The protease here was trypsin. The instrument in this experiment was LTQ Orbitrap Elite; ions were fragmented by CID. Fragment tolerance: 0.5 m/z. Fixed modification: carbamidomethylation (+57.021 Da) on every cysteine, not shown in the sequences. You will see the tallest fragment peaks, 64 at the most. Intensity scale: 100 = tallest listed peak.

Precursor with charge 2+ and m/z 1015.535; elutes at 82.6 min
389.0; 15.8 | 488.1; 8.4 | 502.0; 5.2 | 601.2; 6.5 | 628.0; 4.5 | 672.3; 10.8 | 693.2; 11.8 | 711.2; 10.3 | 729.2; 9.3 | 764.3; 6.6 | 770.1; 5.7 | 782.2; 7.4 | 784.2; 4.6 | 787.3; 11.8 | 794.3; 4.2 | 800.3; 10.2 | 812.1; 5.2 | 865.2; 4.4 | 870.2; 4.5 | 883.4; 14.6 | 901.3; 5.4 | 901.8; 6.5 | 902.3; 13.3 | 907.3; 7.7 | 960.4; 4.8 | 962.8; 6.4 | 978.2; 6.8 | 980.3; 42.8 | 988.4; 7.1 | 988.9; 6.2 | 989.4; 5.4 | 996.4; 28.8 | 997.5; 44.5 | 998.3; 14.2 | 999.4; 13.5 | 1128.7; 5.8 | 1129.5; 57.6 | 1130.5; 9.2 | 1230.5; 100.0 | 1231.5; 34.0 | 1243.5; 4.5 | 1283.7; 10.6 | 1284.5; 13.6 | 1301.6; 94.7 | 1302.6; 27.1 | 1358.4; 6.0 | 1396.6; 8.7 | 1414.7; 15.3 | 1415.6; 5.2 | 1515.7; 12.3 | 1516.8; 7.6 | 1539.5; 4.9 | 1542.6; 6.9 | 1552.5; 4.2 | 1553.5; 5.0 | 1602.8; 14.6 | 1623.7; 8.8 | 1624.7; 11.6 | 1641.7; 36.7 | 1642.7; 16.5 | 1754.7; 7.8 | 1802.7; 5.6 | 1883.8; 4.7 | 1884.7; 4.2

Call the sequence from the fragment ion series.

Charge 2+ and m/z 1015.535 put the neutral mass of the precursor at 2029.055 Da.

Start at 19.018 (water plus a proton) and follow the y series from the C-terminus:
y ion 389.0: +370.0 = an unresolved gap
y ion 488.1: +99.1 = V
y ion 601.2: +113.1 = L/I
y ion 672.3: +71.1 = A
y ion 787.3: +115.0 = D
y ion 902.3: +115.0 = D
y ion 1129.5: +227.2 = a gap that fits A + R, or K/Q + V, or L/I + N (order open)
y ion 1230.5: +101.0 = T
y ion 1301.6: +71.1 = A
y ion 1414.7: +113.1 = L/I
y ion 1515.7: +101.0 = T
y ion 1602.8: +87.1 = S
Delta (MH+ - last y): 427.3 = an unresolved gap

Take a proton (1.007) as the start and read the b series from the N-terminus:
b ion 729.2: +728.2 = an unresolved gap
b ion 800.3: +71.1 = A
b ion 901.3: +101.0 = T
b ion 1243.5: +342.2 = a gap that fits R + W (order open)
b ion 1358.4: +114.9 = D
b ion 1542.6: +184.2 = a gap that fits A + L/I, or P + S (order open)
b ion 1641.7: +99.1 = V
b ion 1754.7: +113.0 = L/I
b ion 1883.8: +129.1 = E
Subtract the last b ion from the whole peptide (MH+, less water): 128.3 = K/Q

Sequence with mass gaps: [427.3]STLAT[227.2]DDALVLE(K/Q). L = Leu or Ile.

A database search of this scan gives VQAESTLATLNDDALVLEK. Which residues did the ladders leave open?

427.3: VQAE, 427.207 by calculation
227.2: LN, 227.127 by calculation
The peptide's calculated mass is 2029.058 Da.

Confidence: 99%
Marked peaks: 389.0 (y3), 488.1 (y4), 601.2 (y5), 672.3 (y6), 787.3 (y7), 902.3 (y8), 1129.5 (y10), 1230.5 (y11), 1301.6 (y12), 1414.7 (y13), 1515.7 (y14), 1602.8 (y15), 901.8 (y17^2), 729.2 (b7), 800.3 (b8), 901.3 (b9), 1243.5 (b12), 1358.4 (b13), 1542.6 (b15), 1641.7 (b16), 1754.7 (b17), 1883.8 (b18), 1284.5 (y12-17), 1396.6 (y13-18), 711.2 (b7-18), 782.2 (b8-18), 883.4 (b9-18), 996.4 (b10-18), 1623.7 (b16-18), 1624.7 (b16-17), 1130.5 (y10 13C), 1231.5 (y11 13C), 1302.6 (y12 13C), 1415.6 (y13 13C), 1516.8 (y14 13C), 1642.7 (b16 13C), 1884.7 (b18 13C)